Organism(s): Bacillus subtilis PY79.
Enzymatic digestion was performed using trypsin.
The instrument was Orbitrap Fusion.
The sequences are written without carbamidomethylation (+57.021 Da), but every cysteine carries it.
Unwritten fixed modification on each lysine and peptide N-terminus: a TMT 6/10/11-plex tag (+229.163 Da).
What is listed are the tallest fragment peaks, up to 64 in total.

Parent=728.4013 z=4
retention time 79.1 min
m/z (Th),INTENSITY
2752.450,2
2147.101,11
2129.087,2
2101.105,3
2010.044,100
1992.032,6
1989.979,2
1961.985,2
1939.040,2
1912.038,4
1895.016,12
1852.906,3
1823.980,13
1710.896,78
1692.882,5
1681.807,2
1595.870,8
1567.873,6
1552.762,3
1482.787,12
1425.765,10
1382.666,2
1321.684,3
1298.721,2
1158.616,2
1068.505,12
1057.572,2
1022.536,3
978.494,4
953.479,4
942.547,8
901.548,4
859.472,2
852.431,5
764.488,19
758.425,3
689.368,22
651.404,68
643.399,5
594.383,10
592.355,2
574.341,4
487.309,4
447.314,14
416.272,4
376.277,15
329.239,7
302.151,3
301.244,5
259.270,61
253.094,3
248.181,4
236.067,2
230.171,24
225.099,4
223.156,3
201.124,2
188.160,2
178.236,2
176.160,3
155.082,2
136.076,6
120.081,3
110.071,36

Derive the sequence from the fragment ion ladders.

Taking the precursor at m/z 728.4013 with its charge of 4+, we get a neutral mass of 2909.576 Da.

y-ion ladder, read starting at the C-terminus, from H2O plus a proton (19.018):
y1 376.277: +357.259 = K(+229.16)
y2 447.314: +71.037 = A
y3 594.383: +147.069 = F
y4 651.404: +57.021 = G
y5 764.488: +113.084 = L/I
y6 901.548: +137.060 = H
From the last y ion to the intact peptide (MH+): 2009.04 = a stretch of undetermined residues

From the N-terminus, the b series, with one proton (1.007) as its origin:
b1 329.239: +328.232 = V with the terminal +229.16
b2 416.272: +87.033 = S
b3 487.309: +71.037 = A
b4 574.341: +87.032 = S
b5 689.368: +115.027 = D
b6 852.431: +163.063 = Y
b7 953.479: +101.048 = T
b8 1068.505: +115.026 = D
b9 1425.765: +357.260 = K(+229.16)
b10 1482.787: +57.022 = G
b11 1595.870: +113.083 = L/I
b12 1710.896: +115.026 = D
b13 1823.980: +113.084 = L/I
b14 1895.016: +71.036 = A
b15 2010.044: +115.028 = D
b16 2147.101: +137.057 = H

The peptide VSASDYTDKGLDIADHIGFAK is the match, with a theoretical mass of 2909.574 Da. Caveat: nothing in these steps tells L from I.

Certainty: 99%
Ion assignments: 110.071 = H immonium | 120.081 = F immonium | 136.076 = Y immonium | 225.099 = int. DH-CO | 230.171 = whole tag | 253.094 = int. DH | 301.244 = a1 | 329.239 = b1 | 376.277 = y1 | 416.272 = b2 | 447.314 = y2 | 487.309 = b3 | 574.341 = b4 | 594.383 = y3 | 643.399 = int. DKGL | 651.404 = y4 | 689.368 = b5 | 764.488 = y5 | 852.431 = b6 | 901.548 = y6 | 953.479 = b7 | 1068.505 = b8 | 1425.765 = b9 | 1482.787 = b10 | 1567.873 = a11 | 1595.870 = b11 | 1692.882 = b12-H2O | 1710.896 = b12 | 1823.980 = b13 | 1895.016 = b14 | 1992.032 = b15-H2O | 2010.044 = b15 | 2129.087 = b16-H2O | 2147.101 = b16